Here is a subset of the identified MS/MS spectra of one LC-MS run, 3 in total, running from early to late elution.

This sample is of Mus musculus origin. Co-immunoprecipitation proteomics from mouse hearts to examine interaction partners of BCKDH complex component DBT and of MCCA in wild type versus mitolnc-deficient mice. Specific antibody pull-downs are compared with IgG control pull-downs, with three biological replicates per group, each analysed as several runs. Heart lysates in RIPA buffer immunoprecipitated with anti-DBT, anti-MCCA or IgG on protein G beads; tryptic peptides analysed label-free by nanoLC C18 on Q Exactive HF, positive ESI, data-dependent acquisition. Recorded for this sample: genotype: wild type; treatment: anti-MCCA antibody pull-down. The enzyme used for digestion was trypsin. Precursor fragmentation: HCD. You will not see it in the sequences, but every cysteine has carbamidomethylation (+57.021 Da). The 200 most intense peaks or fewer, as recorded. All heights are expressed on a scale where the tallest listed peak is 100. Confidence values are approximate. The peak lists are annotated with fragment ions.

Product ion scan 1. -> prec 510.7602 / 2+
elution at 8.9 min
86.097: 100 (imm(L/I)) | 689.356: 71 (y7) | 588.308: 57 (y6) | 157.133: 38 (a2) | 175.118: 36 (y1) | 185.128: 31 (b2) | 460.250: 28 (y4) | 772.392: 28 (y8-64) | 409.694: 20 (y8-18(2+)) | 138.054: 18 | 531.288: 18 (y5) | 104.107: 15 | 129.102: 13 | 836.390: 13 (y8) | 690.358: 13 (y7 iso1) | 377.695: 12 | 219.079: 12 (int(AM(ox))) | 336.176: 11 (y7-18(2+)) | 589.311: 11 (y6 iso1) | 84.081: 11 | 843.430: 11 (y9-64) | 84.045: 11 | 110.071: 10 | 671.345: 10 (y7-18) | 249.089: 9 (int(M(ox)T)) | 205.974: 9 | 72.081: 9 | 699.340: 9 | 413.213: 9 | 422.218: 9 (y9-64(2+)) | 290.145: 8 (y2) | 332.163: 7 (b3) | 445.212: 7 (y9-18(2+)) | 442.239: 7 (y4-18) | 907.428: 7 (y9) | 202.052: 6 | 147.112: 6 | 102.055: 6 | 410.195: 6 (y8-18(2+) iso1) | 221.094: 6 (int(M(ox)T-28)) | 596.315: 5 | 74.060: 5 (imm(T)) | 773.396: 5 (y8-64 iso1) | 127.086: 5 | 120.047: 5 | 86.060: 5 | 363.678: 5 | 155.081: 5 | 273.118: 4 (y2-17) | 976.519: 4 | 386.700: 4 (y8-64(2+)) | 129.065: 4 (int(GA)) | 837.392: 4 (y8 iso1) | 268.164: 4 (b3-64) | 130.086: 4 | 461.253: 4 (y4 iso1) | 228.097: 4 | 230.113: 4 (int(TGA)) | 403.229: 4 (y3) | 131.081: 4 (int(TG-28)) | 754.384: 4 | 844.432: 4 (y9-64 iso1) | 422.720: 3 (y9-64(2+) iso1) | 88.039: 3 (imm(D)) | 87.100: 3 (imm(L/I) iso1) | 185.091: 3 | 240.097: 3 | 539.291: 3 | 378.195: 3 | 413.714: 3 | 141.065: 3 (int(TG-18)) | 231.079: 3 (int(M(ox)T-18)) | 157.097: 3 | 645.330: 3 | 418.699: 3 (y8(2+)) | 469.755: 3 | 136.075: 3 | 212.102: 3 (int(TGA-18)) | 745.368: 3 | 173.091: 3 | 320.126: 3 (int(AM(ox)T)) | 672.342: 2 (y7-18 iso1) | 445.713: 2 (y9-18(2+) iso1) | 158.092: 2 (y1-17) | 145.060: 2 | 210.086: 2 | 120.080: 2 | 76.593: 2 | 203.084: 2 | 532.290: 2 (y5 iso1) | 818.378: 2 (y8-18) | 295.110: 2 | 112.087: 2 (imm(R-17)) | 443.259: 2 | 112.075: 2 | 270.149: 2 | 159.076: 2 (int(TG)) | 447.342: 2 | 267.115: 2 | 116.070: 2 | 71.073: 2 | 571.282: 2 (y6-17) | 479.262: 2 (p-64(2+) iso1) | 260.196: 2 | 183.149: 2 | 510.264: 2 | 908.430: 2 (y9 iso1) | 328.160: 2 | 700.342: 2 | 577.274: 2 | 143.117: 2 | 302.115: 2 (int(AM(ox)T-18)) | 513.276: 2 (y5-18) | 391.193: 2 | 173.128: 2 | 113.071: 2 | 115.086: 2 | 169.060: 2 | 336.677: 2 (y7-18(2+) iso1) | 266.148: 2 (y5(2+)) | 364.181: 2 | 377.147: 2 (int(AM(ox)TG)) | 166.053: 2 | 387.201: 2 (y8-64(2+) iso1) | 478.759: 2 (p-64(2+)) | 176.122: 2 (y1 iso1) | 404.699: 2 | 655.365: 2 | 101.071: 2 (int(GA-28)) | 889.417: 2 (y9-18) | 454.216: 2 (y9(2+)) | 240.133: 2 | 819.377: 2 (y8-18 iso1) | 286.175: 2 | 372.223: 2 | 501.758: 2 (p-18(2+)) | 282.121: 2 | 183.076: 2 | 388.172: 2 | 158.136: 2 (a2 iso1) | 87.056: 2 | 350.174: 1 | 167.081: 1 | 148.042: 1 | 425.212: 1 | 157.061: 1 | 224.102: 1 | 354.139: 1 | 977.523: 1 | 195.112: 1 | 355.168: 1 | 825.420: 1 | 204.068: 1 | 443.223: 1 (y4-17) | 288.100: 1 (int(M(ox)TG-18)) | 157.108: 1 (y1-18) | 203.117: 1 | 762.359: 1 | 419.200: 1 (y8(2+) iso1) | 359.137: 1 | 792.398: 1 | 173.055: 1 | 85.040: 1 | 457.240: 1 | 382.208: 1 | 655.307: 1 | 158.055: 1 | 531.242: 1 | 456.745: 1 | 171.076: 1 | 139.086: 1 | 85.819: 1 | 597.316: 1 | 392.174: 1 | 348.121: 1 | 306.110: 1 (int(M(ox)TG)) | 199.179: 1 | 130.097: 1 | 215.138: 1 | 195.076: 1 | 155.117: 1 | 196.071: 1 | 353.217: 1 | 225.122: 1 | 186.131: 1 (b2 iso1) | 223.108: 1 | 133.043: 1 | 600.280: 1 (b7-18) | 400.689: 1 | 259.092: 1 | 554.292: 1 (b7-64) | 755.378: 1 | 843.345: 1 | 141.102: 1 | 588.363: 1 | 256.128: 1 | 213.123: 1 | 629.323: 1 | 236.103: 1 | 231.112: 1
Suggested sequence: LAM(ox)TGAGIDR
Confidence: 0.99
Close rivals: nothing close
PTMs: oxidation on M3
Precursor mass error: -1.1 ppm
Stretches of unproven order: none

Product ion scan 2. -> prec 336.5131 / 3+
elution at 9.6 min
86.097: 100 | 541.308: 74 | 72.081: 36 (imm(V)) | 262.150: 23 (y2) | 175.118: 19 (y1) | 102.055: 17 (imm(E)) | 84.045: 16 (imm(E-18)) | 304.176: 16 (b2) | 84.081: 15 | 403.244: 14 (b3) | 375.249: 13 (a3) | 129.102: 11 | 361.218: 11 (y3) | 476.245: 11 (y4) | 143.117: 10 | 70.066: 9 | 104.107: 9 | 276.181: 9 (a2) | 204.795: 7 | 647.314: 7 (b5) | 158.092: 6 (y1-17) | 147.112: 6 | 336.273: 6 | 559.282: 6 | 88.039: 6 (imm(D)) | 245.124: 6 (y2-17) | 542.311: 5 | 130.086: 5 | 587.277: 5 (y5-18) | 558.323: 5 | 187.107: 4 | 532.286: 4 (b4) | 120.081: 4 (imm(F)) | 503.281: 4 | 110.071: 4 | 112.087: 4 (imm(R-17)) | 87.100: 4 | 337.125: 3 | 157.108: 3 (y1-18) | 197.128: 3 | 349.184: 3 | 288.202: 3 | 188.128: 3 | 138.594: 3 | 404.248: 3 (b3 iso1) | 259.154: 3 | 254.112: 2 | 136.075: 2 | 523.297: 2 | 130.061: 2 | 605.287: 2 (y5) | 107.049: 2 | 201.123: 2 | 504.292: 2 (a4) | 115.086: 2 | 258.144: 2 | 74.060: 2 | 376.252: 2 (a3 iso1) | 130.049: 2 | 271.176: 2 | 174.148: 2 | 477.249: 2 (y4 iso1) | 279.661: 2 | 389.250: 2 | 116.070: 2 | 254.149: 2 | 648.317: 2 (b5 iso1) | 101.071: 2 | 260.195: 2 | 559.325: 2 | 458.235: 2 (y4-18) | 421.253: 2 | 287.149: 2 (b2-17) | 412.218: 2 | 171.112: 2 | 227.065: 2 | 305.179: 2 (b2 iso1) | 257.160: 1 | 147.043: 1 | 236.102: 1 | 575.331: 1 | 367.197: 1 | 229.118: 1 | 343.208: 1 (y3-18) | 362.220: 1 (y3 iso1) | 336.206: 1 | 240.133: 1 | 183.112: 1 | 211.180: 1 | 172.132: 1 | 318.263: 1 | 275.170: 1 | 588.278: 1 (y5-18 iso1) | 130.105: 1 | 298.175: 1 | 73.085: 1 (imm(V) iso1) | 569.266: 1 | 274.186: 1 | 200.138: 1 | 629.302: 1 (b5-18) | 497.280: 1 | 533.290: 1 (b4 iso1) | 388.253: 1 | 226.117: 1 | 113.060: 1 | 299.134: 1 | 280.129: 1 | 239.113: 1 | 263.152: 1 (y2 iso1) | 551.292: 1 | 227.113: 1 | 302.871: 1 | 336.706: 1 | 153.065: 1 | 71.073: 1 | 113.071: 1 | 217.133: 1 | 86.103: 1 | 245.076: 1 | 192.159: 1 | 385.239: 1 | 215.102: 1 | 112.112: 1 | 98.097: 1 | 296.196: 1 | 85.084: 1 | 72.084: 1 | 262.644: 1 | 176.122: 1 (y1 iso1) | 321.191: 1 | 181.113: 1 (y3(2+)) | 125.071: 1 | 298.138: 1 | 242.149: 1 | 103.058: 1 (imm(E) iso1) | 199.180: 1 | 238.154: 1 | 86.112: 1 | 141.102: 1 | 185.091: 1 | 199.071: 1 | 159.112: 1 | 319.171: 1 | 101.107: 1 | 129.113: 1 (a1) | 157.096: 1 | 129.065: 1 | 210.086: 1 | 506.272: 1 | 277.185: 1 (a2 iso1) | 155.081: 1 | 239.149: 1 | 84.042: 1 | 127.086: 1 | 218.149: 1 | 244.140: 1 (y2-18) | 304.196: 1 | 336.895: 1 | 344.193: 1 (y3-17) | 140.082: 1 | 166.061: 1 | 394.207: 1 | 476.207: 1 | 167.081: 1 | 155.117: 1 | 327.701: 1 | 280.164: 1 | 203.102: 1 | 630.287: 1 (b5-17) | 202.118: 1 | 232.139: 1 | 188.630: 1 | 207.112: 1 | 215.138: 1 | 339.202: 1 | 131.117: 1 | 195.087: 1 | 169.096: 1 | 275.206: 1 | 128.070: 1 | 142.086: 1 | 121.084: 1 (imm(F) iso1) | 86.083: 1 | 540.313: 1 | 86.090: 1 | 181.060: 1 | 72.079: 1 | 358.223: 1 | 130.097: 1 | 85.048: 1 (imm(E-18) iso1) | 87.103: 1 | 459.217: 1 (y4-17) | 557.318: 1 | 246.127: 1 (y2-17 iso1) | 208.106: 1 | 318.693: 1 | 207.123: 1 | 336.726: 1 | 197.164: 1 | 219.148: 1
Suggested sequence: RFVEDVSR
Confidence: 0.99
Close rivals: nothing close
PTMs: none
Precursor mass error: -2.1 ppm
Protein match: Collagen alpha-2(VI) chain (Col6a2, Q02788)
Stretches of unproven order: R1-F2

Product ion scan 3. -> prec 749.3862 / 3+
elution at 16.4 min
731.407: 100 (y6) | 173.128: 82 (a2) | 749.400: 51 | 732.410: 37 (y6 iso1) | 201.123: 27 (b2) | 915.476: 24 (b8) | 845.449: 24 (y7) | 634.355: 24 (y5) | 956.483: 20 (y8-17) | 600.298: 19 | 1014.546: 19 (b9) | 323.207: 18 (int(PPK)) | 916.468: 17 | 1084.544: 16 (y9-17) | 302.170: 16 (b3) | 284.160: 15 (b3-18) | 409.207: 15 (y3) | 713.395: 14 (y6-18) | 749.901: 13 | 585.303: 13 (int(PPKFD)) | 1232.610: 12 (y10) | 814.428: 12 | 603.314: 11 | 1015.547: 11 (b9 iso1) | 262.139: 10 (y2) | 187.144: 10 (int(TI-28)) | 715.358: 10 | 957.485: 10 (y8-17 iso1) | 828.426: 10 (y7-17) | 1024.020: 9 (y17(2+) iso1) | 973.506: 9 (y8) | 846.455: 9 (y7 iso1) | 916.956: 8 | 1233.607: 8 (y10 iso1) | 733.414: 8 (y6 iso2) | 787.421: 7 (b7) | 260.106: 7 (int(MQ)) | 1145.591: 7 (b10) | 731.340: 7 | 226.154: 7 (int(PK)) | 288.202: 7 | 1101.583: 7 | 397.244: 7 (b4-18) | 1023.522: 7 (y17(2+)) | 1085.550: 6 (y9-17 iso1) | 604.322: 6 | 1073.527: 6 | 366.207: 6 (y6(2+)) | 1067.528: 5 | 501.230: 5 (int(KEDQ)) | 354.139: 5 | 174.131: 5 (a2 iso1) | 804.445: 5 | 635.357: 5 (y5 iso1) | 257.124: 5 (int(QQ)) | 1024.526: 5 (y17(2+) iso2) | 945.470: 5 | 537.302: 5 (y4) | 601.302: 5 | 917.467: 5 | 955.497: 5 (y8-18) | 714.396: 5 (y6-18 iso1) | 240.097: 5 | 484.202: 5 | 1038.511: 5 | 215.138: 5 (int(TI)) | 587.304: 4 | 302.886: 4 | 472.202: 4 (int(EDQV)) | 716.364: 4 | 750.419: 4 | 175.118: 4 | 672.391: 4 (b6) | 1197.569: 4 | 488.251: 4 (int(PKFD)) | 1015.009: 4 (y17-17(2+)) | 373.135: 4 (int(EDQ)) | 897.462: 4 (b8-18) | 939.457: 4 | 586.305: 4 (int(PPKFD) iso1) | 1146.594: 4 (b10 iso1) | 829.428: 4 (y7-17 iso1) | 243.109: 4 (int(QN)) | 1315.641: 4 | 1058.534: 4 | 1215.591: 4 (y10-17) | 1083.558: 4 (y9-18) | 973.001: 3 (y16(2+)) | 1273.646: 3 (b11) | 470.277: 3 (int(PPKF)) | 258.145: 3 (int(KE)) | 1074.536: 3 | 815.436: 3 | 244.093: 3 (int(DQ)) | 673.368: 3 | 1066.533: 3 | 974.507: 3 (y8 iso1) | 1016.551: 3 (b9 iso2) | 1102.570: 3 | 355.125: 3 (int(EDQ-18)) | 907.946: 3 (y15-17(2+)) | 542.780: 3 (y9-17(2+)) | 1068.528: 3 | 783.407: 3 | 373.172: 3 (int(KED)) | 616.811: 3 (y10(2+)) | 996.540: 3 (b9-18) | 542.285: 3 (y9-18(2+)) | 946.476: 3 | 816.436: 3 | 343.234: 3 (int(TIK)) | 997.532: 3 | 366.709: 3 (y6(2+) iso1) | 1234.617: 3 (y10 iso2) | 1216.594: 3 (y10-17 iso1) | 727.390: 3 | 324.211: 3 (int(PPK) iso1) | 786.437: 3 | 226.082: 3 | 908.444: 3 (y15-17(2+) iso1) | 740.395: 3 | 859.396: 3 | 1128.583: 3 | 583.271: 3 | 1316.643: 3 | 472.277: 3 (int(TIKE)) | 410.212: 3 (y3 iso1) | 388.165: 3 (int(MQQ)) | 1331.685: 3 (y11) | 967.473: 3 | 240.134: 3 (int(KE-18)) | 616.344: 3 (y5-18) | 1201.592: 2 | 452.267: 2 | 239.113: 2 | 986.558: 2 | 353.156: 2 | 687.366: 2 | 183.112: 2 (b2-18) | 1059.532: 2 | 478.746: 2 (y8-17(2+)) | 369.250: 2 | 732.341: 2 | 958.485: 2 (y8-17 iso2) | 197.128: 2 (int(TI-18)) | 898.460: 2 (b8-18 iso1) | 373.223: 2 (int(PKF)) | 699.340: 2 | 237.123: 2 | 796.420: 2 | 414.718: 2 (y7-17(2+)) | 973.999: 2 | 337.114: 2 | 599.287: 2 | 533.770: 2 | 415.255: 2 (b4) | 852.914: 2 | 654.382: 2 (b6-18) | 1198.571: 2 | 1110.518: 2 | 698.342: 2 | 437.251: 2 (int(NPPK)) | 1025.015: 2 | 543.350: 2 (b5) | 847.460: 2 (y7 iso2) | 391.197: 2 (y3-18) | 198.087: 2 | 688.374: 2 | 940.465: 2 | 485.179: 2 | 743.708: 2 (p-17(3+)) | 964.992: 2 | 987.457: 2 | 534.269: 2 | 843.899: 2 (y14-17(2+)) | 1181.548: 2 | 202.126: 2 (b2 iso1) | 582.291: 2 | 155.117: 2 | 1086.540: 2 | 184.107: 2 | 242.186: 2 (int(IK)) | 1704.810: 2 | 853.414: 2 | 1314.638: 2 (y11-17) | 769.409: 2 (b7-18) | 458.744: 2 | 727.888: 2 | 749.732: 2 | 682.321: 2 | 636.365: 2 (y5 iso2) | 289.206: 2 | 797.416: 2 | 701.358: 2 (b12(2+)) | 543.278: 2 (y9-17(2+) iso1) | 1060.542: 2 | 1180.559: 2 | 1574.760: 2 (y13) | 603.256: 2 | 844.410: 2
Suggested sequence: TVTIKEDQVMQQNPPKFDK
Confidence: 0.99
Close rivals: nothing close
PTMs: none
Precursor mass error: -2.0 ppm
Protein match: Myosin-6 (Myh6, Q02566)
Stretches of unproven order: T1-V2, D18-K19